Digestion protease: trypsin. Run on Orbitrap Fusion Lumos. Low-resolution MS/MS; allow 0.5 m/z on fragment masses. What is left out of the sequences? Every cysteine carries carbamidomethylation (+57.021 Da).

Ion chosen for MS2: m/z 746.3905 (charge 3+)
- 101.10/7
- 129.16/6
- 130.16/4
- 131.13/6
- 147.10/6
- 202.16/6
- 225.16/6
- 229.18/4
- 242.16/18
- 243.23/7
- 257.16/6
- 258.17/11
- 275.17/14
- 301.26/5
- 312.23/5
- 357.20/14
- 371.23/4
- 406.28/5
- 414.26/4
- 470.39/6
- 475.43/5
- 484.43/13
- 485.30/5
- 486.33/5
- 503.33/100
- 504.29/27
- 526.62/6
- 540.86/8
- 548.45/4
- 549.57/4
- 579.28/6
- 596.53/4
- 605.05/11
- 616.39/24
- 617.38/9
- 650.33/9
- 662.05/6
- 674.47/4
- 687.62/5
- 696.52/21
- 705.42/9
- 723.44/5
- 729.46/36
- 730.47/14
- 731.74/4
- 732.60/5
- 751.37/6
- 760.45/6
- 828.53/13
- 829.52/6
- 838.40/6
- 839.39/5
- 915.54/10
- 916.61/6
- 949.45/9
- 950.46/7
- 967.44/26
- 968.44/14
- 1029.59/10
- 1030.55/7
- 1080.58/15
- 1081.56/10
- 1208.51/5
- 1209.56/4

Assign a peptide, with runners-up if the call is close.
1) LQEAHATSELQNSVLLPMQK (firm)

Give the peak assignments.
147.10 (y(1)) | 275.17 (y(2)) | 406.28 (y(3)) | 503.33 (y(4)) | 616.39 (y(5)) | 729.46 (y(6)) | 828.53 (y(7)) | 915.54 (y(8)) | 1029.59 (y(9)) | 242.16 (b(2)) | 371.23 (b(3)) | 579.28 (b(5)) | 650.33 (b(6)) | 751.37 (b(7)) | 838.40 (b(8)) | 967.44 (b(9)) | 484.43 (b(9)^2) | 1080.58 (b(10)) | 540.86 (b(10)^2) | 1208.51 (b(11)) | 605.05 (b(11)^2) | 662.05 (b(12)^2) | 705.42 (b(13)^2) | 129.16 (y(1)-18) | 257.16 (y(2)-18) | 258.17 (y(2)-17) | 225.16 (b(2)-17) | 949.45 (b(9)-18) | 696.52 (b(13)-18^2) | 414.26 (a(4)) | 723.44 (a(7)) | 504.29 (y(4)+i) | 617.38 (y(5)+i) | 730.47 (y(6)+i) | 829.52 (y(7)+i) | 968.44 (b(9)+i) | 1030.55 (y(9)+i) | 1081.56 (b(10)+i) | 1209.56 (b(11)+i)

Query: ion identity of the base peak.
That's y(4) at m/z 503.33, in other words the last 4 residues (PMQK), charge 1+.

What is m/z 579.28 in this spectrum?
m/z 579.28 is identified as b(5), representing the first 5 residues (LQEAH), charge 1+.